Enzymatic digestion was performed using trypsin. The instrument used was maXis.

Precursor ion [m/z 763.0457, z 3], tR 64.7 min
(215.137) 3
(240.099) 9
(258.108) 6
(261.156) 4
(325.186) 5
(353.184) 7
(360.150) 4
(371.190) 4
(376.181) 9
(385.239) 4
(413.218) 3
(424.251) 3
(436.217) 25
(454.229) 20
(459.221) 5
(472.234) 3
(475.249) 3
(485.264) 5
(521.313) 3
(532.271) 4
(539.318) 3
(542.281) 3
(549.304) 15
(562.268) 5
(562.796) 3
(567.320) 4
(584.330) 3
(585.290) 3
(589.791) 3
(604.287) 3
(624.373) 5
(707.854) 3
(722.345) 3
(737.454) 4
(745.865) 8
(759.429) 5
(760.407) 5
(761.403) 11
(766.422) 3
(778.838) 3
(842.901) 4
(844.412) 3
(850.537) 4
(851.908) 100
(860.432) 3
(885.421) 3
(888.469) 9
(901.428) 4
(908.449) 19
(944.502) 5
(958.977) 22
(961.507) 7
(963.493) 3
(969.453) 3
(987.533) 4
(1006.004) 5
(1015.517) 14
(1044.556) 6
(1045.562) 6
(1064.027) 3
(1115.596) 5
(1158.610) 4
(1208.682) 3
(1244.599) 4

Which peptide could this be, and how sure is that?
  EQLTIPDFVFQHDLEVN[Deamidated]GGK (98%)

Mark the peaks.
215.137 [LT internal], 240.099 [b2-H2O], 258.108 [b2], 261.156 [y3], 353.184 [b3-H2O], 371.190 [b3], 376.181 [y4], 454.229 [b4-H2O], 459.221 [PDFV internal], 472.234 [b4], 475.249 [y5], 567.320 [b5-H2O], 604.287 [y6], 745.865 [y13^2], 842.901 [y15-H2O^2], 851.908 [y15^2], 908.449 [y16^2], 958.977 [y17^2], 969.453 [y9], 1015.517 [y18^2], 1244.599 [y11]